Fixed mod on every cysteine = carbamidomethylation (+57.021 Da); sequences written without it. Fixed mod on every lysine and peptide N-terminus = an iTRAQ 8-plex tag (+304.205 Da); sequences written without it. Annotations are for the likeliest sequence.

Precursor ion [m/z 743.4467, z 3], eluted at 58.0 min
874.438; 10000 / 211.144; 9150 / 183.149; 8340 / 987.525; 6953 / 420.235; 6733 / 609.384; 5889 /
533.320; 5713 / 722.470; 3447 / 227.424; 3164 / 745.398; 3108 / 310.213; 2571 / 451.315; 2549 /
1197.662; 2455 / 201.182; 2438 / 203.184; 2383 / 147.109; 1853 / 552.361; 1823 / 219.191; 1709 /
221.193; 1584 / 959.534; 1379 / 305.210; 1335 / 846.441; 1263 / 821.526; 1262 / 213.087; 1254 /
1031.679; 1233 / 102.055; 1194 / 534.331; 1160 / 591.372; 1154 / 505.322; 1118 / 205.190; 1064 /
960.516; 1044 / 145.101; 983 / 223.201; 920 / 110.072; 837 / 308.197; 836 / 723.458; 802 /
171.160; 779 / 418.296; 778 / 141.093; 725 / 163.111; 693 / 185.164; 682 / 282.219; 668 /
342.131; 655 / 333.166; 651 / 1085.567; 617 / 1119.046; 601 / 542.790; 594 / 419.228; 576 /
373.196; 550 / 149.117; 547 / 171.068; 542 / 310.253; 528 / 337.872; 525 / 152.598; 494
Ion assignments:
- 451.315: y1 +K
- 552.361: y2 +T
- 609.384: y3 +G
- 722.470: y4 +I
- 821.526: y5 +V
- 1031.679: y7 +PL
- 420.235: b1 +D
- 533.320: b2 +L
- 745.398: b4 +PD
- 874.438: b5 +E
- 987.525: b6 +I
- 1197.662: b8 +PL
- 591.372: y3-H2O
- 505.322: a2
- 846.441: a5
- 959.534: a6
- 183.149: internal LP-CO
- 211.144: internal LP
- 213.087: internal PD
- 308.197: internal PLP
- 310.213: internal PLV
- 102.055: Imm-E
- 305.210: cleaved tag
Best candidate: DLPDEIPLPLVIGTK 99%
Calculated monoisotopic mass: 2227.3289 Da
Mass error: -4.8 ppm
Share of listed intensity explained: 72%
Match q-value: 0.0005

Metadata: In terms of species, the sample is from Capra hircus. Conditions of this sample: strain: Anhui white goat; material: ovary; itraq mix: prepubertal and pubertal ovaries. Enzymatic digestion was performed using trypsin. MS/MS acquired on Q Exactive HF.